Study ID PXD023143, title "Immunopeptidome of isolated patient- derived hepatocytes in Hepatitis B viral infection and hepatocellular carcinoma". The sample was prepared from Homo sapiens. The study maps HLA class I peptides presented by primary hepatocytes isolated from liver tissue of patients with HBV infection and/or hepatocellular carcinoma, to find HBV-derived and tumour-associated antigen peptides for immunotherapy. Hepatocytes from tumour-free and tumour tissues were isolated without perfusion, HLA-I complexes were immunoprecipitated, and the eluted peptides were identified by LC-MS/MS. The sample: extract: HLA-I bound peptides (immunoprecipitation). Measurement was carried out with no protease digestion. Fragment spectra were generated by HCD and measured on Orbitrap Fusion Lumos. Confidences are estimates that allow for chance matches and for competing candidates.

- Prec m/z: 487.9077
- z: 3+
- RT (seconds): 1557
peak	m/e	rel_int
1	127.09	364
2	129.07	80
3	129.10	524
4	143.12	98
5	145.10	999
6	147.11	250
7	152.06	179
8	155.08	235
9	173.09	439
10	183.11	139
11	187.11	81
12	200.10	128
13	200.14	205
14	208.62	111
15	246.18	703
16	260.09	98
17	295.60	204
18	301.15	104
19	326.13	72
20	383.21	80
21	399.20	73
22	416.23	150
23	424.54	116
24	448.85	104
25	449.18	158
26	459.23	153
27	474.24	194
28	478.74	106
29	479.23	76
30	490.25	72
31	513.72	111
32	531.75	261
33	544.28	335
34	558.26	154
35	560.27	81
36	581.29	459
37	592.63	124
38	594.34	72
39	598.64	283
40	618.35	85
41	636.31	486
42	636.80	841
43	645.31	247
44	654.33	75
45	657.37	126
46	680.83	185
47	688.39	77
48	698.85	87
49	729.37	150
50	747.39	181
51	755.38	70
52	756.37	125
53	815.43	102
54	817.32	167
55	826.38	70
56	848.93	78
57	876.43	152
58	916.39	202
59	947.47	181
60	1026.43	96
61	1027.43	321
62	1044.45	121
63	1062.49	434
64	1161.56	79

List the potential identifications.
TAQVDAEEKEDVK
Reliability: very strong, 99%

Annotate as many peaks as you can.
147.11 y1+
246.18 y2+
490.25 y4+
618.35 y5+
747.39 y6+
876.43 y7+
947.47 y8+
474.24 y8++
1062.49 y9+
531.75 y9++
1161.56 y10+
581.29 y10++
645.31 y11++
680.83 y12++
173.09 b2+
301.15 b3+
129.10 y1-H2O+
636.31 y11-H2O++
636.80 y11-NH3++
155.08 b2-H2O+
145.10 a2+
200.10 int AQ

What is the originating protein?
ATP synthase peripheral stalk subunit d, mitochondrial (ATP5PD, O75947), residues 87 to 99.

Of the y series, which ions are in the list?
y1, y2, y4, y5, y6, y7, y8, y9, y10, y11 and y12.